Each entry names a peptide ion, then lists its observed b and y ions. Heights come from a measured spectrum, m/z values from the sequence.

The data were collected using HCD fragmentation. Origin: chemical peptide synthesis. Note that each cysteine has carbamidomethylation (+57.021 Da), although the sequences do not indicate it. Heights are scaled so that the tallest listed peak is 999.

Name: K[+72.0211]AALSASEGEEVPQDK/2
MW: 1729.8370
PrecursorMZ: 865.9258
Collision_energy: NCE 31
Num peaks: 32
147.113 25 y1
262.140 100 y2
272.160 306 b2
343.198 795 b3
390.198 41 y3
456.282 76 b4
487.251 999 y4
543.314 32 b5
559.254 17 y10++
586.320 124 y5
614.351 20 b6
671.330 2 b13++
701.383 11 b7
715.362 44 y6
730.349 5 y14++
735.360 1 b14++
830.425 11 b8
844.405 14 y7
887.447 5 b9
901.426 98 y8
1016.490 16 b10
1030.469 58 y9
1117.501 142 y10
1145.532 19 b11
1188.538 106 y11
1244.600 9 b12
1275.570 193 y12
1341.653 1 b13
1388.654 59 y13
1459.691 76 y14
1530.728 19 y15
1584.739 1 b15

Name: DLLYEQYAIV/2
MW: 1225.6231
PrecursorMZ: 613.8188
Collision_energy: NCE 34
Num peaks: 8
118.086 397 y1
229.118 999 b2
231.170 415 y2
342.202 580 b3
505.266 182 b4
634.308 244 b5
762.367 190 b6
925.430 297 b7

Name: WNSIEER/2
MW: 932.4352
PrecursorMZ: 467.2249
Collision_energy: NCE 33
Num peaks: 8
175.119 910 y1
301.130 84 b2
304.162 459 y2
388.162 23 b3
433.204 355 y3
546.288 270 y4
633.320 999 y5
747.363 878 y6